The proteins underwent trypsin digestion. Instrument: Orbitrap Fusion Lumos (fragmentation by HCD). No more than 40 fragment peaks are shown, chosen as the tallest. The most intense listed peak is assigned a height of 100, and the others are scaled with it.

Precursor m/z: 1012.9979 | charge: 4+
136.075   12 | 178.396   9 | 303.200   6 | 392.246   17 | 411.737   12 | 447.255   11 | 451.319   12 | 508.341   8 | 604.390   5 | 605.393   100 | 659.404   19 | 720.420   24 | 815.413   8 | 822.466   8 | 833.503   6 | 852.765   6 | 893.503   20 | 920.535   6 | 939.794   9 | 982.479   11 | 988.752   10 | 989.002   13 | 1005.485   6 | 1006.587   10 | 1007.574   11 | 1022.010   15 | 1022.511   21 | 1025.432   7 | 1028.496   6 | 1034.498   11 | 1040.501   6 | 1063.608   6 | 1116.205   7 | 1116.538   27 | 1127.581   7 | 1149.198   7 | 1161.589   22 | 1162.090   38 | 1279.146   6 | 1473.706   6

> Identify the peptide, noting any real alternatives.
[TMTpro]-SPGLYAIGYEEC[Carbamidomethyl]IERPLS[Phospho]PHMEQSSLDPGK[TMTpro] (high)

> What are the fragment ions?
136.075: imm(Y), 303.200: y3++, 392.246: b1, 451.319: y1, 508.341: y2, 605.393: y3, 659.404: b4, 720.420: y4, 815.413: y12++, 822.466: b5, 833.503: y5, 893.503: b6, 920.535: y6, 1006.587: b7, 1007.574: y7, 1022.010: b15++, 1022.511: b15++ isotope, 1063.608: b8, 1161.589: b18-H3PO4++, 1162.090: b18-H3PO4++ isotope

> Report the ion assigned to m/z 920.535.
m/z 920.535 is labelled y6, which refers to the last 6 residues (SLDPGK), charge 1+.

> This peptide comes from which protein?
Myb/SANT-like DNA-binding domain-containing protein 2 (MSANTD2, Q6P1R3), residues 419 to 448.

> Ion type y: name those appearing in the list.
y1, y2, y3, y4, y5, y6, y7 and y12.

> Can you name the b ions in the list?
b1, b4, b5, b6, b7, b8 and b15.